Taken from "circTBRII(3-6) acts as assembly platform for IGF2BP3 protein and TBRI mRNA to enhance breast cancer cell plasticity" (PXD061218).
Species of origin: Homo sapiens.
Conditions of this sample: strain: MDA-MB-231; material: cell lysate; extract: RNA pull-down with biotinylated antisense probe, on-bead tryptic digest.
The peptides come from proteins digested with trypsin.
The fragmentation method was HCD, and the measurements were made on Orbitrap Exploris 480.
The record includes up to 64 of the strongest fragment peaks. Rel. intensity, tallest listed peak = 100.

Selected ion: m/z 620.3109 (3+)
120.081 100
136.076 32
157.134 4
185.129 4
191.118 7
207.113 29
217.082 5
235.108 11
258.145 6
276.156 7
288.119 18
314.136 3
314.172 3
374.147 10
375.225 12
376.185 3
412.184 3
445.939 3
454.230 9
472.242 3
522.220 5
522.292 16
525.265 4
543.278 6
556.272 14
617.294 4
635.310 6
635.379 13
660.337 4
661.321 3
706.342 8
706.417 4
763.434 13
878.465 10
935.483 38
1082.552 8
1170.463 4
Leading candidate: AYSEALAAFGN[Deamidated]GALFVEK [99%]
Chemical formula: C86H127N19O27; Matched intensity: 83%; Backbone bonds with an ion: 13 of 17; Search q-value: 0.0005; From protein: Pyruvate carboxylase, mitochondrial (PC, P11498); Position in protein: 220-237; Protein's organism: Homo sapiens
Fragment assignments: y2 (276.156), y3 (375.225), y4 (522.292), y5 (635.379), y6 (706.417), y7 (763.434), y8 (878.465), y9 (935.483), y10 (1082.552), b2 (235.108), b5 (522.220), b6 (635.310), b7 (706.342), y2-H2O (258.145), b6-H2O (617.294), a2 (207.113), int. AL-CO (157.134), int. AL (185.129), int. SE (217.082), int. SEA (288.119), int. EAL (314.172), int. FVE (376.185), immonium F (120.081), immonium Y (136.076)